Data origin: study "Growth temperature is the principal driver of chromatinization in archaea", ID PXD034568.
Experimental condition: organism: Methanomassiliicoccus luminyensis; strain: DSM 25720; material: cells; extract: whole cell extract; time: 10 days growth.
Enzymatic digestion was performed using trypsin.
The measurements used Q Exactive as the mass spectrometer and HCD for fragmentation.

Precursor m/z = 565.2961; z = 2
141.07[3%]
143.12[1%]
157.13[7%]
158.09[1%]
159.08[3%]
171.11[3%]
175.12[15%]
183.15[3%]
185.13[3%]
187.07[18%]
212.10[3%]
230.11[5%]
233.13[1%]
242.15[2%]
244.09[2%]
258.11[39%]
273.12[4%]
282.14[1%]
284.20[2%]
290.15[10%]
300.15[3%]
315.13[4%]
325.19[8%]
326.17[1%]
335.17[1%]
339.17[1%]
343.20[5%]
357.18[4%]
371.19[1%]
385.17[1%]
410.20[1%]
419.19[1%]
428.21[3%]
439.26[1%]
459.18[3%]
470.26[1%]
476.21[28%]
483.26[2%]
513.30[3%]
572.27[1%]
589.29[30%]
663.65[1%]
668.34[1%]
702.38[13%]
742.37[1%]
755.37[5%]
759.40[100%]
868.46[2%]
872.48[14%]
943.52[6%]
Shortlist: {"ADAIGLLGEDR": "99%"}
Elemental formula: C47H80N14O18; Theoretical neutral mass: 1128.5775 Da; Mass error: +0.1 ppm; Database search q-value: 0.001; Neutral mass: 1128.578 Da
Peak annotations: 143.12 IG-CO internal, 157.13 AI-CO internal, 158.09 y1-NH3, 159.08 a2, 171.11 IG internal, 175.12 y1, 185.13 AI internal, 187.07 b2, 230.11 a3, 242.15 AIG internal, 258.11 b3, 273.12 y2-NH3, 284.20 IGL internal, 290.15 y2, 300.15 DAI internal, 343.20 a4, 357.18 DAIG internal, 371.19 b4, 410.20 b5-H2O, 419.19 y3, 428.21 b5, 459.18 y4-NH3, 476.21 y4, 572.27 y5-NH3, 589.29 y5, 702.38 y6, 742.37 y7-NH3, 759.40 y7, 872.48 y8, 943.52 y9